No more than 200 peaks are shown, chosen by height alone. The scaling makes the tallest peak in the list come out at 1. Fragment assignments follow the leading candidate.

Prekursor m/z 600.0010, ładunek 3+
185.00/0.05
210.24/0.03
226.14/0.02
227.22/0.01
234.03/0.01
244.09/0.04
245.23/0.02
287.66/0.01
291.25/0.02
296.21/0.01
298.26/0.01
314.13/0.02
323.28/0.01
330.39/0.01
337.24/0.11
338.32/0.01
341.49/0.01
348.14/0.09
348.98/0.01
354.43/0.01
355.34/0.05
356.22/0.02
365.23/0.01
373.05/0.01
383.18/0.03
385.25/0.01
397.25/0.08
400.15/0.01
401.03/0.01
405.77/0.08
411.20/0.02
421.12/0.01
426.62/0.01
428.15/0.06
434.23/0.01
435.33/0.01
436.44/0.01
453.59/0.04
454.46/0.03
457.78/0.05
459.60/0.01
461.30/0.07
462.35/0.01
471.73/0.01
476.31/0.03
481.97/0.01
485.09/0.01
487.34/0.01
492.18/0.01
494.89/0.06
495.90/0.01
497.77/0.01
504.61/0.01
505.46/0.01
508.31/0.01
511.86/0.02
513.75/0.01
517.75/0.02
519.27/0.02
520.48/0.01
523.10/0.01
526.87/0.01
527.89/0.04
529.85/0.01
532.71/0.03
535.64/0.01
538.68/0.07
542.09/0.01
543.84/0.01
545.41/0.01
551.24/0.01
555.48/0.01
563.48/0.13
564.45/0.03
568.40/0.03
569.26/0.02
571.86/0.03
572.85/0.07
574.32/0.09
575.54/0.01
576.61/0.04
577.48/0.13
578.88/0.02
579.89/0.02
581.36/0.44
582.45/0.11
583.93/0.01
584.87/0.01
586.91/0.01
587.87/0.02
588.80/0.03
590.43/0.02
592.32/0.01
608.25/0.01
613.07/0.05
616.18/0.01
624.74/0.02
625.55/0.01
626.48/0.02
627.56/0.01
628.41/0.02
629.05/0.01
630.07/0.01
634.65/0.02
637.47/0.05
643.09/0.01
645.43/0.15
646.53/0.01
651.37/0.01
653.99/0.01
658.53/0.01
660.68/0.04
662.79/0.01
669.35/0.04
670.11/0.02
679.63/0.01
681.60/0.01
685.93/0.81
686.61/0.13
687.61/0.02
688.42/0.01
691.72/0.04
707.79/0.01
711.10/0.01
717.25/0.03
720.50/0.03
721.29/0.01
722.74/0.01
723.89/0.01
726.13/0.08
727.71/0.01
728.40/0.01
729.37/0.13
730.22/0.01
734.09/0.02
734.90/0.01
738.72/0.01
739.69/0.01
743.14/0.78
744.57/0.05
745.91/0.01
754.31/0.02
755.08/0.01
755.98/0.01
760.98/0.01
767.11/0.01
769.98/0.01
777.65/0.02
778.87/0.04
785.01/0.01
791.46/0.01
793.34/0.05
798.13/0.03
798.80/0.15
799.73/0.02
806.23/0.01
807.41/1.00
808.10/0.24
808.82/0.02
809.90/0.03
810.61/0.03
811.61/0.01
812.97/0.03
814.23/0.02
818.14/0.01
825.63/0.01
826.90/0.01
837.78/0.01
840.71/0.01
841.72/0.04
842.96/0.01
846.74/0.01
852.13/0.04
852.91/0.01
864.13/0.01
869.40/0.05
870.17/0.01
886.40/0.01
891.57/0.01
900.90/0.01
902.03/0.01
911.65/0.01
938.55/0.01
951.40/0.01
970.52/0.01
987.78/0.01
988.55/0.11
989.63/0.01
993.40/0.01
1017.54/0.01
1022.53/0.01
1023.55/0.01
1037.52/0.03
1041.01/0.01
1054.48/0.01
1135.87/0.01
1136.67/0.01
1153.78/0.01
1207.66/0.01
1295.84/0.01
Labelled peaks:
m/z 348.14: y4+
m/z 461.30: y5+
m/z 574.32: y6+
m/z 645.43: y7+
m/z 744.57: y8+
m/z 988.55: y10+
m/z 494.89: y10++
m/z 572.85: y11++
m/z 637.47: y12++
m/z 685.93: y13++
m/z 743.14: y14++
m/z 807.41: y15++
m/z 185.00: b2+
m/z 428.15: b4+
m/z 405.77: b7++
m/z 527.89: b9++
m/z 577.48: b10++
m/z 669.35: b12++
m/z 726.13: b13++
m/z 793.34: b7-NH3+
m/z 1037.52: b9-NH3+
m/z 798.80: y15-NH3++ or y15-H2O++
m/z 462.35: y5+ M+1
m/z 646.53: y7+ M+1
m/z 989.63: y10+ M+1
Peptide: ALENPERPFVAILGGSK - 99%
Molecular formula: C81H132N22O24; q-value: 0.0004; From protein: Phosphoglycerate kinase (pgk, A0ABY6HHH0); Residues: 184-200; Taxon: Acetobacterium wieringae; Precursor neutral mass: 1796.981 Da; Residues whose order the peaks leave open: A1-L2, P8-F9, G14-K17

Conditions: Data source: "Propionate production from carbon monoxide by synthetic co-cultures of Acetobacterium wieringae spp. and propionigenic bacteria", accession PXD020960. Organisms in this study: Acetobacterium wieringae and Anaerotignum neopropionicum DSM 3847. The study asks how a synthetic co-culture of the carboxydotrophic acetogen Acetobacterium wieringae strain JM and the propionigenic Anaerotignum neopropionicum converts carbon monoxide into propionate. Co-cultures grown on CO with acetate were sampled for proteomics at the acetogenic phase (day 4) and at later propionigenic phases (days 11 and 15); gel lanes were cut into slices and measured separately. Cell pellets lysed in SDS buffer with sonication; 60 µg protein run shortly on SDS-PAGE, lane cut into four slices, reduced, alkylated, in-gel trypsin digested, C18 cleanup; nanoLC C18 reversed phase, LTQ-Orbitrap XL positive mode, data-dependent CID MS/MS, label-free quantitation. Sample details: strain: Acetobacterium wieringae strain JM + Anaerotignum neopropionicum DSM 3847; material: cell pellet; treatment: carbon monoxide with 20 mM acetate; medium: basal medium with 1 mM formate, 0.1 g/L yeast extract, 20 mM acetate, CO/N2/CO2 (50:30:20) headspace; time: day 4; extract: SDS lysate, in-gel trypsin digest; fraction: gel slice 2. For digestion, trypsin was used. Fragmentation method: CID. Expect fragment mass errors of up to 0.5 m/z.